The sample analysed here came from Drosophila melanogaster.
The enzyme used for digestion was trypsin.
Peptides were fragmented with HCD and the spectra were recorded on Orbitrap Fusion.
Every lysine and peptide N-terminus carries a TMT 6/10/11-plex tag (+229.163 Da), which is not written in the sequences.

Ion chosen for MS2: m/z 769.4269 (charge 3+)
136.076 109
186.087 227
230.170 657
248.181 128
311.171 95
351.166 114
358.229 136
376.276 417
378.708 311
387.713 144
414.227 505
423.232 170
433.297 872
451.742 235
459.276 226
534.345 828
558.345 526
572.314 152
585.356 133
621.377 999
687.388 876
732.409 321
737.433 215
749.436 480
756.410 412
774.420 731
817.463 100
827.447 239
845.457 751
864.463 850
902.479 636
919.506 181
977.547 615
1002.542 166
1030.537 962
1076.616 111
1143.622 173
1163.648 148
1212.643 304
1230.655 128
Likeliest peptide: QTVESAGQLSVLDQSTGK
Chance of being right: 0.99
Formula: C92[13C]8H170N24[15N]2O35
Theoretical neutral mass: 2305.2531 Da
Precursor error: +2.5 ppm
Matched intensity: 84%
Cleavages seen: 17 of 17
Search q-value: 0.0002
Source protein: Stretchin-Mlck, isoform U (Strn-Mlck, A0A0B4KG35)
Observed mass: 2305.259 Da
Stretches of unproven order: none
Peak labels: [(376.276, "y1"), (433.297, "y2"), (534.345, "y3"), (621.377, "y4"), (749.436, "y5"), (864.463, "y6"), (977.547, "y7"), (1076.616, "y8"), (1163.648, "y9"), (358.229, "b1"), (459.276, "b2"), (558.345, "b3"), (687.388, "b4"), (774.420, "b5"), (845.457, "b6"), (902.479, "b7"), (1030.537, "b8"), (1143.622, "b9"), (1230.655, "b10"), (732.409, "y5-NH3"), (756.410, "b5-H2O"), (827.447, "b6-H2O"), (1212.643, "b10-H2O"), (817.463, "a6"), (1002.542, "a8"), (186.087, "int. GQ"), (230.170, "intact tag")]